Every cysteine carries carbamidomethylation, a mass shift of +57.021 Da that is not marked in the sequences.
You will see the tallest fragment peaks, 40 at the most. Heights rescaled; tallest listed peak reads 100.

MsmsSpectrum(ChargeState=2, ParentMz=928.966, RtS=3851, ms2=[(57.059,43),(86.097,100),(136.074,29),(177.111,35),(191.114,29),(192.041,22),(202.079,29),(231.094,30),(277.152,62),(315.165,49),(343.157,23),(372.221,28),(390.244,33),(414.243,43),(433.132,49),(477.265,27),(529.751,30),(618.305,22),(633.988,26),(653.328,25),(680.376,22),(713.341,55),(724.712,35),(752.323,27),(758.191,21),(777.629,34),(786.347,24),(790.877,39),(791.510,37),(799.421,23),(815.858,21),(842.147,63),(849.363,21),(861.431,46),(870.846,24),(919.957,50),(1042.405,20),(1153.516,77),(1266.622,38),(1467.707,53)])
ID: LYISNLEYGVSNEDIK, 90%
Theoretical neutral mass: 1855.9204 Da; Intensity explained: 42%; Backbone bonds with an ion: 7 of 15; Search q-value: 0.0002; Source protein: RNA and export factor-binding protein 2 (L484_001844, W9QZL4); Location: 90-105
Peak annotations: 86.097 immonium L/I, 136.074 immonium Y, 277.152 b2, 315.165 internal-ISN, 372.221 b3-H2O, 390.244 b3, 477.265 b4, 618.305 y5, 861.431 y8, 919.957 precursor-H2O++, 1153.516 y10, 1266.622 y11, 1467.707 y13

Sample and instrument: Taxonomy: Morus alba. Sample details: material: suspension culture cells; extract: total protein, phenol extraction, tryptic digest; time: 24 h. Protease: trypsin. For these measurements the instrument was 6550 iFunnel Q-TOF LC/MS and fragmentation was done by CID.